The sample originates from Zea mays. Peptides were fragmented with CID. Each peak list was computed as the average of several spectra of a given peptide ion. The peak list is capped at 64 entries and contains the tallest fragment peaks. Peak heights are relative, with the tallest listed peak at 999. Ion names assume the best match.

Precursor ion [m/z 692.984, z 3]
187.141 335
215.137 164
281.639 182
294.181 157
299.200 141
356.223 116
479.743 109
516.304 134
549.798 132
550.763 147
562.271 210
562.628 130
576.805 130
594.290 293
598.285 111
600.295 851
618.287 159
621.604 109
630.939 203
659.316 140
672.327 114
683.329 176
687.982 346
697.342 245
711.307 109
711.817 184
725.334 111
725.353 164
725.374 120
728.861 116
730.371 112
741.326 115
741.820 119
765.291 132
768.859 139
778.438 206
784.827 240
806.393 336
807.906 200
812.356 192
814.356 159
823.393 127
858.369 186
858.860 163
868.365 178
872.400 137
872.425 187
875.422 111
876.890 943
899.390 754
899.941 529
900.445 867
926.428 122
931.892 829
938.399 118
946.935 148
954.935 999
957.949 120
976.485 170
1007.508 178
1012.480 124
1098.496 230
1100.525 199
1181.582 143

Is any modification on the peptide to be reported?
No modifications to list.

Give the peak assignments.
725.353 y6, 872.425 y7 +F, 1098.496 y9 +PE, 618.287 y10^2 +H, 858.369 y14^2, 931.892 y15^2 +F, 621.604 y15^3, 215.137 b2 +TI, 711.307 b6, 741.326 b12^2, 784.827 b13^2 +S, 187.141 a2, 683.329 a6, 741.820 b12^2 M+1, 858.860 y14^2 M+1

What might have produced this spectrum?
TIFFSDMHPEFESSFQK
ID confidence: 98%